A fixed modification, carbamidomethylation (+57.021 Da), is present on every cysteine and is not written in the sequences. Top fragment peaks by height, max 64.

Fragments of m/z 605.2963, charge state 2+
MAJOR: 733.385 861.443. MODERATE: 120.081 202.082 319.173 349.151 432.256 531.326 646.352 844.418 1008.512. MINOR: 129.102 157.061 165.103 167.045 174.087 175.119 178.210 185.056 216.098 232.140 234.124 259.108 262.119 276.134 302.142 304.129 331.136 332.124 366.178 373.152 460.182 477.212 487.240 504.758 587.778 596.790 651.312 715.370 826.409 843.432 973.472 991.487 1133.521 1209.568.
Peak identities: y1 (175.119), y2 (232.140), y3 (319.173), y4 (432.256), y5 (531.326), y6 (646.352), y7 (733.385), y8 (861.443), y9 (1008.512), y9 2+ (504.758), b2 (202.082), b3 (349.151), b4 (477.212), y7-H2O (715.370), y8-H2O (843.432), y8-NH3 (844.418), y9-NH3 (991.487), b2-NH3 (185.056), b3-NH3 (332.124), b4-NH3 (460.182), a2 (174.087), precursor-NH3 2+ (596.790), int QS (216.098), int NF-CO (234.124), int NF (262.119), int FQ (276.134), immonium F (120.081)
Best match: SNFQSDVLSGR
Posterior probability: 0.99
Modified residues: none | Molecular formula: C50H80N16O19 | Theoretical neutral mass: 1208.5786 Da | Mass error: -0.4 ppm | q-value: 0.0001 | From protein: Proteasome maturation protein (LOC113508412, A0A7E5X236) | Residues: 98-108 | Taxon: Trichoplusia ni | Neutral mass: 1208.578 Da

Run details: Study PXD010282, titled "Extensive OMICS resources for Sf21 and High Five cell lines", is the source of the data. Species listed for the study: Spodoptera frugiperda and Trichoplusia ni. Proteins were digested with trypsin. Where isotope peaks gave a fragment's charge, it was converted to its singly charged m/z.